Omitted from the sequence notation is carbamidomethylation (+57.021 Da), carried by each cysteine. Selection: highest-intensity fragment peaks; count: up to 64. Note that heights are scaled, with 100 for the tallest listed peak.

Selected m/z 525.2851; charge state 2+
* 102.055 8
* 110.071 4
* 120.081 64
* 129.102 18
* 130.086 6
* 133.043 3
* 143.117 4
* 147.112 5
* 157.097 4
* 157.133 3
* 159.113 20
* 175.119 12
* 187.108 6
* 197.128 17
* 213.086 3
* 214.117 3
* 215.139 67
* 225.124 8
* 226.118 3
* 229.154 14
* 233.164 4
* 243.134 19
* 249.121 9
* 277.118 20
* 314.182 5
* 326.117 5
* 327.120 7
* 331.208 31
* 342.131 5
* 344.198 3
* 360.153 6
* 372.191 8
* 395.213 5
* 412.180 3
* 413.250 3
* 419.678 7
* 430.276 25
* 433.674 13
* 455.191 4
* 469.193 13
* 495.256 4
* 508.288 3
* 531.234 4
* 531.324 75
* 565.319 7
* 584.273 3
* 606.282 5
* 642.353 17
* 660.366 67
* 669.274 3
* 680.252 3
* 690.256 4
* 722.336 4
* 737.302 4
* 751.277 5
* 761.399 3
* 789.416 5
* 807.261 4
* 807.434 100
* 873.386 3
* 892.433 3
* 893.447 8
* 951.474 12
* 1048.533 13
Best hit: ELFETVGVR (prob. 0.99)
Modified residues: none | Molecular formula: C47H76N12O15 | Theoretical neutral mass: 1048.5553 Da | Precursor error: +0.3 ppm | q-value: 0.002 | Precursor neutral mass: 1048.556 Da | Residues the ladder does not order: E1-L2, G7-V8
Annotated peaks:
102.055 a1
120.081 F immonium
129.102 int(VG-CO)
157.097 int(VG)
175.119 y1
215.139 a2
225.124 b2-H2O
243.134 b2
249.121 int(FE-CO)
277.118 int(FE)
314.182 y3-NH3
331.208 y3
372.191 b3-H2O
395.213 y7-H2O^2
413.250 y4-NH3
430.276 y4
531.324 y5
642.353 y6-H2O
660.366 y6
789.416 y7-H2O
807.434 y7

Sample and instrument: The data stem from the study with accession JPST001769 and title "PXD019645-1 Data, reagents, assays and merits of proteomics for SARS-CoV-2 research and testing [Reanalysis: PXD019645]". Proteolytic enzyme: trypsin. Instrument for these spectra: Orbitrap Fusion Lumos.